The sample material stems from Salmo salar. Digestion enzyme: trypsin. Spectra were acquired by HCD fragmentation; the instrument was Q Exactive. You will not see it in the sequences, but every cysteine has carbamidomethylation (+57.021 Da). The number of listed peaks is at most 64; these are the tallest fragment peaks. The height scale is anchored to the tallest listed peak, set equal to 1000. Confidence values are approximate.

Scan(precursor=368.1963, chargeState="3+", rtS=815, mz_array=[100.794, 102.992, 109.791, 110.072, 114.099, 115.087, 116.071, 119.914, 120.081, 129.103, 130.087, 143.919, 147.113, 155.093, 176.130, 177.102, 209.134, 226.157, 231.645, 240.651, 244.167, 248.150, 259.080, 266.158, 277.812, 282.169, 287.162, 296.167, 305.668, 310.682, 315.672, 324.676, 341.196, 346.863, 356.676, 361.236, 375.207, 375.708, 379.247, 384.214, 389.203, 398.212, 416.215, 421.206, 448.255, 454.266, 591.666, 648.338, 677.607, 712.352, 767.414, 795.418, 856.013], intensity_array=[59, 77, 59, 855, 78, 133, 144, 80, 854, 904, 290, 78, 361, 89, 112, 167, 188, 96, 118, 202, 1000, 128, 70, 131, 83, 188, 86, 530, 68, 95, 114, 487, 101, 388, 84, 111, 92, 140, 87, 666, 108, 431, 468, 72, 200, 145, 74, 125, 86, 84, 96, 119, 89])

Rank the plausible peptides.
HKLEM[+15.9949]GFPK (confidence 0.99)

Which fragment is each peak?
110.072 (Imm-H), 120.081 (Imm-F), 129.103 (y1-H2O), 130.087 (y1-NH3), 147.113 (y1), 226.157 (y2-H2O), 244.167 (y2), 248.150 (b2-H2O), 266.158 (b2), 346.863 (p-CH4SO 3+), 356.676 (b6 2+), 361.236 (b3-H2O), 379.247 (b3), 421.206 (b7-H2O 2+), 448.255 (y4), 712.352 (b6), 795.418 (b7-CH4SO)

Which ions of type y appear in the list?
y1, y2 and y4.